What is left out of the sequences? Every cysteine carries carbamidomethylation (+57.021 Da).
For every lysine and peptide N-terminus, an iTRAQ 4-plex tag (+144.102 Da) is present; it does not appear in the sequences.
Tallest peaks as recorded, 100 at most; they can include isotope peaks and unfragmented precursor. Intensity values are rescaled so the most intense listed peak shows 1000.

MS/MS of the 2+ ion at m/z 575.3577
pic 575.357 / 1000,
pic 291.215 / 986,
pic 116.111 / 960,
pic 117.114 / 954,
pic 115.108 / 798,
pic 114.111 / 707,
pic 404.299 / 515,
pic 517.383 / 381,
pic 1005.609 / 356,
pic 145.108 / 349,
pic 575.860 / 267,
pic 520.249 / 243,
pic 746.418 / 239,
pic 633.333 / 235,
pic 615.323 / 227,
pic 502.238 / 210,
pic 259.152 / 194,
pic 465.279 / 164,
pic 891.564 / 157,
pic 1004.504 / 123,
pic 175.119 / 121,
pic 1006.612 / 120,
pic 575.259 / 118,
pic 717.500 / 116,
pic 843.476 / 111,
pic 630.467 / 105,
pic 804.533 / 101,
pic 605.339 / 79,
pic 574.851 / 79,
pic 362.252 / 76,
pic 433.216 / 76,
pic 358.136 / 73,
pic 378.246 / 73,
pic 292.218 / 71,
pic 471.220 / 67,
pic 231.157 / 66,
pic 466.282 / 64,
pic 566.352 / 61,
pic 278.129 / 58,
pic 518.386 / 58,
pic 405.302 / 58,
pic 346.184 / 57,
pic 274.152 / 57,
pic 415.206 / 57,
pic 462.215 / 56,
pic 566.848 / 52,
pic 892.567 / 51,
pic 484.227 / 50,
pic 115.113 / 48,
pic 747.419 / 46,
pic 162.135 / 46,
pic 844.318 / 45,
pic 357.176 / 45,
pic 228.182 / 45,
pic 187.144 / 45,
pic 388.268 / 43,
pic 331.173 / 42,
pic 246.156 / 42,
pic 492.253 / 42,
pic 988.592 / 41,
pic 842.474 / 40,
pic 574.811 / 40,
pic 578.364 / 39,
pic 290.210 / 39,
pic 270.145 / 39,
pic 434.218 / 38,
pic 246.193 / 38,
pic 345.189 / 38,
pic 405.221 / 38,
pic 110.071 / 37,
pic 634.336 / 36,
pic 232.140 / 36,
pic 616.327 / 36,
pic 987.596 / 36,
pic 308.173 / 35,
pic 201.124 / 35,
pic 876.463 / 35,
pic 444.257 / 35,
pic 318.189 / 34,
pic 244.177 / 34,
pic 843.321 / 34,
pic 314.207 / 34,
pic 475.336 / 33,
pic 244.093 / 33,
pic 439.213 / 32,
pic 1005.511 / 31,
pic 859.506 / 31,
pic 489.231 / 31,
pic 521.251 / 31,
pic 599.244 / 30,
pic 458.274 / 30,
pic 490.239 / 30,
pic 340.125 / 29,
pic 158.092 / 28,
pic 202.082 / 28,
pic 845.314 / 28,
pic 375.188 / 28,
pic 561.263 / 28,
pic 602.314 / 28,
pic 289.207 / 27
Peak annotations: 114.111 is tag reporter; 115.108 is tag reporter; 115.113 is tag reporter; 116.111 is tag reporter; 117.114 is tag reporter; 145.108 is tag ion; 201.124 is SI internal; 231.157 is a1; 259.152 is b1; 291.215 is y1; 292.218 is y1 isotope; 314.207 is SIL internal; 318.189 is a2; 346.184 is b2; 375.188 is SSSI internal; 404.299 is y2; 405.221 is a3; 405.302 is y2 isotope; 415.206 is b3-H2O; 433.216 is b3; 434.218 is b3 isotope; 492.253 is a4; 502.238 is b4-H2O; 517.383 is y3; 518.386 is y3 isotope; 520.249 is b4; 521.251 is b4 isotope; 566.352 is prec-H2O 2+; 575.357 is prec 2+; 575.860 is prec 2+ isotope; 605.339 is a5; 615.323 is b5-H2O; 616.327 is b5-H2O isotope; 630.467 is y4; 633.333 is b5; 634.336 is b5 isotope; 717.500 is y5; 746.418 is b6; 747.419 is b6 isotope; 804.533 is y6; 842.474 is b7-NH3; 859.506 is b7; 891.564 is y7; 892.567 is y7 isotope
Assignment: NSSSILIK
Estimated confidence: confident
PTMs: only the fixed ones | Molecular formula: C45[13C]6H92N12[15N]2O15 | Calculated mass: 1148.7009 Da | Error: -0.0 ppm | Explained intensity: 76% | Cleavages seen: 7 of 7 | Protein's organism: Mus musculus | Observed mass: 1148.701 Da

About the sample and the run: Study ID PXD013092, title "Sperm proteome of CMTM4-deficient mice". Species of origin: Mus musculus. Sample conditions: material: sperm; itraq mix: Cmtm4 knockout and wild type. The peptides result from digestion with trypsin. Data acquired on Q Exactive.